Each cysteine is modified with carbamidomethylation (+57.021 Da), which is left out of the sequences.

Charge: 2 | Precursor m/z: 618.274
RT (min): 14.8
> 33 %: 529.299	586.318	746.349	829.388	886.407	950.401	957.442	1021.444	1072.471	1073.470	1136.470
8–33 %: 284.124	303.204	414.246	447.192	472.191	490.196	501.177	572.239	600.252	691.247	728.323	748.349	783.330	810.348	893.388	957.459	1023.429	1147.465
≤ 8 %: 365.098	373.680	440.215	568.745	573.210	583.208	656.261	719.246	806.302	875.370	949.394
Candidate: VDAGM[+15.9949]CGPEGVK
Estimated confidence: 99%
Modifications: oxidation on M5
Formula: C49H82N14O19S2
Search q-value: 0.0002
Order taken from the database: P8-E9, G10-K12
Annotation:
y(7) 746.349
y(6) 586.318
y(9) 950.401
y(9)-CH4SO 886.407
y(10) 1021.444
y(10)-CH4SO 957.442
y(11) 1136.470
y(8)-CH4SO 829.388
y(11)-CH4SO 1072.471
y(5) 529.299
y(8) 893.388
y(3) 303.204
GPE internal 284.124
b(5) 490.196
y(8)++ 447.192
b(5)-H2O 472.191
y(8)-H2O 875.370
y(11)++ 568.745
y(7)++ 373.680

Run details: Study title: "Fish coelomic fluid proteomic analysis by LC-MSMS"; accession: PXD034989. enzyme=trypsin. The data come from timsTOF Pro.